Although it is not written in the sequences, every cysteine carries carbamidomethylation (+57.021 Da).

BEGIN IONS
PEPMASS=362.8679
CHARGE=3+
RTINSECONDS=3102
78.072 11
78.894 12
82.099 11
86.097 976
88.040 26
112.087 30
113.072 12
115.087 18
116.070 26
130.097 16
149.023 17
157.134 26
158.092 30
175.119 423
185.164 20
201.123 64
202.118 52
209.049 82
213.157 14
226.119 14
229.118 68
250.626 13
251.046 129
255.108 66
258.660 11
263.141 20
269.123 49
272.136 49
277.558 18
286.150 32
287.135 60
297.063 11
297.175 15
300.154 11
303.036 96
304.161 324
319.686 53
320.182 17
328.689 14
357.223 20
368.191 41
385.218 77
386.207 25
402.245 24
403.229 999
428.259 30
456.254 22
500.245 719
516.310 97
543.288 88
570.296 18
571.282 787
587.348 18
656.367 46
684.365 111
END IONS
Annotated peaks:
m/z 175.119: y1
m/z 304.161: y2
m/z 403.229: y3
m/z 202.118: y3^2
m/z 516.310: y4
m/z 258.660: y4^2
m/z 587.348: y5
m/z 272.136: b2
m/z 385.218: b3
m/z 500.245: b4
m/z 250.626: b4^2
m/z 571.282: b5
m/z 684.365: b6
m/z 158.092: y1-NH3
m/z 286.150: y2-H2O
m/z 287.135: y2-NH3
m/z 255.108: b2-NH3
m/z 368.191: b3-NH3
m/z 88.040: a1
m/z 357.223: a3
m/z 543.288: a5
m/z 656.367: a6
m/z 185.164: int. IV-CO
m/z 201.123: int. ID-CO
m/z 213.157: int. IV
m/z 229.118: int. ID
m/z 300.154: int. IDA
m/z 456.254: int. RIDA
m/z 86.097: Imm-L/I
m/z 112.087: Imm-R-NH3
Best hit: DRIDAIVER, probability 0.99
Molecular formula: C45H79N15O16
Theoretical neutral mass: 1085.5829 Da
Share of listed intensity explained: 87%
Cleavages seen: 7 of 8

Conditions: Taxonomy: Bacillus atrophaeus ATCC 9372. Sample conditions: strain: ATCC 9372; material: spores; extract: SDS-PAGE single band, trypsin digest. The sample was digested using trypsin. MS used: Q Exactive HF.